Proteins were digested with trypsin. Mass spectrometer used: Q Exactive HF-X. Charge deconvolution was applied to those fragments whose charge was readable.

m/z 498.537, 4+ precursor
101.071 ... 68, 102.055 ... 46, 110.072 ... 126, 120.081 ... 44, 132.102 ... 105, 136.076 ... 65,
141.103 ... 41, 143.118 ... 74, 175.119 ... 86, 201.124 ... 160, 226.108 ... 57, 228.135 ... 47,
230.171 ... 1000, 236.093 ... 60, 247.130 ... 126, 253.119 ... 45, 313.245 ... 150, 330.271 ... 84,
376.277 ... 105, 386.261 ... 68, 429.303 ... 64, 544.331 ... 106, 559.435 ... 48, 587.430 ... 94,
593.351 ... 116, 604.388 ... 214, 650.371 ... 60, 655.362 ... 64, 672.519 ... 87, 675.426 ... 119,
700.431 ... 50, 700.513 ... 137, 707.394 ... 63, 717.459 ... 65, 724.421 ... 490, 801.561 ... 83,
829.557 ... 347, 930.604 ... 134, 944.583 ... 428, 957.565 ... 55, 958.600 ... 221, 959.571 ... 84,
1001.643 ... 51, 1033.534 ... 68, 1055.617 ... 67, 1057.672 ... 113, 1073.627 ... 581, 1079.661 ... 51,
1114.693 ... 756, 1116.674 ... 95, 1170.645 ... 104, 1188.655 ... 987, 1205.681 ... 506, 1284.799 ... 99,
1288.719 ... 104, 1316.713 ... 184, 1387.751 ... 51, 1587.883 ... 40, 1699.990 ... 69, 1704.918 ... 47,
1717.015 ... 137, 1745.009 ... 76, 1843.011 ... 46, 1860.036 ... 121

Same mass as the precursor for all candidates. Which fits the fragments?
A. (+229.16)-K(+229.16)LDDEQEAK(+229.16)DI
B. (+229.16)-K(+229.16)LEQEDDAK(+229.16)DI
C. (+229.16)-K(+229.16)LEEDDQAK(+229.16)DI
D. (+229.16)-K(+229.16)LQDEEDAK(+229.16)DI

Final answer: C, (+229.16)-K(+229.16)LEEDDQAK(+229.16)DI. Matched b and y ions by option: 10 for A, 11 for B, 15 for C and 10 for D.

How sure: 99%
Matched peaks: 101.071: immonium Q; 102.055: immonium E; 132.102: y1; 230.171: intact tag; 247.130: y2; 544.331: internal AK(+229.16)D; 559.435: a1; 587.430: b1; 604.388: y3; 672.519: a2; 675.426: y4; 700.513: b2; 801.561: a3; 829.557: b3; 930.604: a4; 958.600: b4; 1033.534: y7; 1055.617: b5-H2O; 1073.627: b5; 1170.645: b6-H2O; 1188.655: b6; 1288.719: a7; 1316.713: b7; 1387.751: b8; 1717.015: a9; 1745.009: b9; 1843.011: b10-NH3; 1860.036: b10